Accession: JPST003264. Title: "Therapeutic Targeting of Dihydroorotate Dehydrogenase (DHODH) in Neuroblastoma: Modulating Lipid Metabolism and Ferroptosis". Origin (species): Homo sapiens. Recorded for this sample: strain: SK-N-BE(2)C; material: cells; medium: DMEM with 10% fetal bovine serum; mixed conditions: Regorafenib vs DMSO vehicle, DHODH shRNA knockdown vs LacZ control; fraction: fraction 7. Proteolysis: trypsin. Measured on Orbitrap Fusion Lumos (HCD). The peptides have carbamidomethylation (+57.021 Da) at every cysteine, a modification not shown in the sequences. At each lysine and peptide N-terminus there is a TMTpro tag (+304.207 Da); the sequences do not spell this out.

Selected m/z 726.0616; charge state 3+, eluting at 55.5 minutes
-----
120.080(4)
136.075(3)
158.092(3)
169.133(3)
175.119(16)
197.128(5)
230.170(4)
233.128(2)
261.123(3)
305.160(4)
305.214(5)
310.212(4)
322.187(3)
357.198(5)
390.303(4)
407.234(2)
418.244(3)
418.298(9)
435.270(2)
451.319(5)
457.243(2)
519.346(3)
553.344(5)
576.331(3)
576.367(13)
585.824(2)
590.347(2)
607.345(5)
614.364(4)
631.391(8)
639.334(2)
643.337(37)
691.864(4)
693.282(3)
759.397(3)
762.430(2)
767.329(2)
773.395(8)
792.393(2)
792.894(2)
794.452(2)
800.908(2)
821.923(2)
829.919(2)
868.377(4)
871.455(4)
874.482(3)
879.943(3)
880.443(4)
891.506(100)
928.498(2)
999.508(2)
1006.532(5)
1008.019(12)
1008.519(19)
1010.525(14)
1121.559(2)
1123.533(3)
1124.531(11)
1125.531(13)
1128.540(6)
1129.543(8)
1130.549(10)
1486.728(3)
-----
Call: ITGPPERDDPYPVLFR
Certainty: very strong, 99%
Other possibilities: nothing close
PTMs: only the fixed ones
Formula: C94[13C]7H155N23[15N]2O28
Calculated monoisotopic mass: 2175.1649 Da
Bond coverage: 13 of 15
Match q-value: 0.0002
Observed mass: 2175.163 Da
Residues whose order the peaks leave open: P4-E6
Matched peaks: imm. F = 120.080; imm. Y = 136.075; y1-NH3 = 158.092; PV-CO internal = 169.133; y1 = 175.119; PV internal = 197.128; PY-CO internal = 233.128; PY internal = 261.123; y2-NH3 = 305.160; intact tag = 305.214; PVL internal = 310.212; y2 = 322.187; a1 = 390.303; y3-NH3 = 418.244; b1 = 418.298; y3 = 435.270; PYPV internal = 457.243; b2 = 519.346; b3 = 576.367; b8²⁺ = 585.824; y5-NH3 = 614.364; y5 = 631.391; y10²⁺ = 639.334; b9²⁺ = 643.337; b10²⁺ = 691.864; b11²⁺ = 773.395; y13-NH3²⁺ = 792.393; y13-NH3²⁺ M+1 = 792.894; y6 = 794.452; y13²⁺ = 800.908; b12²⁺ = 821.923; b13²⁺ = 871.455; y7-NH3 = 874.482; y15²⁺ = 879.943; y15²⁺ M+1 = 880.443; y7 = 891.506; y8 = 1006.532; y9 = 1121.559; y12-NH3 = 1486.728